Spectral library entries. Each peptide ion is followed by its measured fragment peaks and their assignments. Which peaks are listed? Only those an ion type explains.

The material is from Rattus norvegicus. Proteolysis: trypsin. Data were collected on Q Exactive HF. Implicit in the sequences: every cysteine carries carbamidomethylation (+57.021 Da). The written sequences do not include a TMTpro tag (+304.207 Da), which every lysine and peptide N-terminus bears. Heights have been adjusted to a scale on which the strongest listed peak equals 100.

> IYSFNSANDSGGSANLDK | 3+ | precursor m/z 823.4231
```
120.081 [33] "immonium F",
136.076 [14] "immonium Y",
184.072 [8] "internal NS-H2O",
186.087 [11] "internal AN",
202.082 [9] "internal NS",
230.077 [7] "internal ND",
255.109 [6] "internal NSA-H2O",
273.119 [8] "internal NSA",
305.214 [36] "cleaved tag",
390.304 [13] "a1",
418.298 [53] "b1",
451.320 [92] "y1",
566.347 [100] "y2",
581.362 [43] "b2",
650.384 [21] "b3-H2O",
668.394 [57] "b3",
679.431 [50] "y3",
787.468 [17] "a4",
793.474 [52] "y4",
797.452 [16] "b4-H2O",
815.463 [57] "b4",
864.510 [27] "y5",
929.505 [62] "b5",
934.520 [8] "y6-NH3",
951.542 [10] "y6",
998.527 [44] "b6-H2O",
1016.537 [50] "b6",
1065.591 [17] "y8",
1069.556 [9] "b7-H2O",
1087.579 [28] "b7",
1152.619 [11] "y9",
1201.619 [12] "b8",
1250.609 [78] "y10-NH3",
1316.643 [23] "b9"
```
Estimated confidence: 0.99

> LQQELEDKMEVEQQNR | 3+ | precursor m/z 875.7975
```
175.119 [27] "y1",
305.214 [30] "cleaved tag",
390.303 [18] "a1",
417.220 [8] "y3",
418.298 [49] "b1",
545.279 [43] "y4",
546.358 [30] "b2",
674.322 [29] "y5",
674.416 [20] "b3",
773.391 [40] "y6",
803.458 [42] "b4",
902.432 [28] "y7",
916.542 [17] "b5",
1033.473 [32] "y8",
1040.515 [11] "y14²⁺",
1045.586 [19] "b6",
1465.776 [100] "y9",
1580.802 [36] "y10",
1592.914 [21] "b8",
1709.843 [22] "y11",
1723.953 [15] "b9",
1822.929 [29] "y12",
1852.997 [40] "b10",
2062.993 [8] "y14-NH3",
2081.115 [21] "b12",
2190.063 [28] "y15-H2O"
```
Estimated confidence: 0.99